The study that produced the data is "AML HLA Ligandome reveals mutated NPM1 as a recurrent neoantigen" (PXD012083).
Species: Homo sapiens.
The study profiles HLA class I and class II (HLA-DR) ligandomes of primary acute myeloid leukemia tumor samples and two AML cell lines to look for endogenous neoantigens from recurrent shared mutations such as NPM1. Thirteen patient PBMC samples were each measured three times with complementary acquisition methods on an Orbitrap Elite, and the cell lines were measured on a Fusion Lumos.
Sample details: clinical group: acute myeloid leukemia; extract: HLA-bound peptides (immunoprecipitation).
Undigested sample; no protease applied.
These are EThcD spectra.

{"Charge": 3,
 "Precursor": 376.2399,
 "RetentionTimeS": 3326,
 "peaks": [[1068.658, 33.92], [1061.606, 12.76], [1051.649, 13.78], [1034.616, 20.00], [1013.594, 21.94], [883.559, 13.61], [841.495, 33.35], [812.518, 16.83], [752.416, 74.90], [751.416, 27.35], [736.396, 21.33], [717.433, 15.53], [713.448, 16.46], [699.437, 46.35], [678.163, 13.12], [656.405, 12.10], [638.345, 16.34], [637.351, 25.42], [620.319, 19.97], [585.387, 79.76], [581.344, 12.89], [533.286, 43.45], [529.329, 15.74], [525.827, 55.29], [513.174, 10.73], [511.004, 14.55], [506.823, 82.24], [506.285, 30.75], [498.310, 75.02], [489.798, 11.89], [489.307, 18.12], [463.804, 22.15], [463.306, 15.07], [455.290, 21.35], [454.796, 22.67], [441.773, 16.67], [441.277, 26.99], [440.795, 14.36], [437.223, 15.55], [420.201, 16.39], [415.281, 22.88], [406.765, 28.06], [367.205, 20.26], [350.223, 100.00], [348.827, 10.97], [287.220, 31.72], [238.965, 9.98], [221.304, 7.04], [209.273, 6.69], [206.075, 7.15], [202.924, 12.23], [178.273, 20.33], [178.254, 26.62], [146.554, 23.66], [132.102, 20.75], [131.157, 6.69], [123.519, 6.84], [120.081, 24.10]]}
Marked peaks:
132.102 → y(1) +I
585.387 → z(5)
713.448 → z(6) +Q
841.495 → z(7) +Q
454.796 → b(7)(2+)
498.310 → b(8)(2+) +S
287.220 → c(2) +IR
415.281 → c(3) +Q
699.437 → c(5) +QR
350.223 → c(5)(2+)
812.518 → c(6) +L
406.765 → c(6)(2+)
463.306 → c(7)(2+) +I
506.823 → c(8)(2+) +S
489.307 → b(8)-H2O(2+)
489.798 → b(8)-NH3(2+)
Ranked matches:
- IRQQRLISI (confident, 99%)
Mods: none | Chemical formula: C49H91N17O13 | Share of listed intensity explained: 42% | Bonds covered: 7 of 8 | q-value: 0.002 | Protein: Nonsense-mediated mRNA decay factor SMG7 (SMG7, Q92540) | Location: 454-462 | Taxon: Homo sapiens | Order not shown by the fragments: I1-R2